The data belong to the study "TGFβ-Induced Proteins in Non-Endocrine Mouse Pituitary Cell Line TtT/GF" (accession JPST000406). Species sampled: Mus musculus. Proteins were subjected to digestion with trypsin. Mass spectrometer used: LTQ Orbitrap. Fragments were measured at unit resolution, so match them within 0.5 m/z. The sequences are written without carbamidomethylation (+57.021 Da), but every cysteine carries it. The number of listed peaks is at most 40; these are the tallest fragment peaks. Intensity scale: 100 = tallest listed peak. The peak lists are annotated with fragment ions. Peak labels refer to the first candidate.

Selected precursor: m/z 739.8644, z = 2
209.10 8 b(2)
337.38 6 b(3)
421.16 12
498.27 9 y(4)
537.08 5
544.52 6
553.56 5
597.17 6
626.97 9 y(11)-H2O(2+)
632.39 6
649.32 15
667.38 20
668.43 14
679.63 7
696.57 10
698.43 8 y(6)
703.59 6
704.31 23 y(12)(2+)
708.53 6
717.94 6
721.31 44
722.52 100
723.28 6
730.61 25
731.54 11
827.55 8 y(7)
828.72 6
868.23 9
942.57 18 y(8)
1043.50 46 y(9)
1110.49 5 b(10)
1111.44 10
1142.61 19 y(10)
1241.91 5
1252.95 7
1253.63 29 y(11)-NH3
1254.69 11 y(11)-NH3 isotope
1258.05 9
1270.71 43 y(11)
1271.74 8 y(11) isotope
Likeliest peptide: AHQVTDESLESTR[+6.0201] [99%]
PTMs: a heavy SILAC label on R13 | Monoisotopic mass: 1477.7104 Da | Mass error: +2.6 ppm | Backbone bonds with an ion: 9 of 12 | Source protein: Synaptosomal-associated protein 23 (Snap23, O09044) | Order not shown by the fragments: S8-L9, S11-R13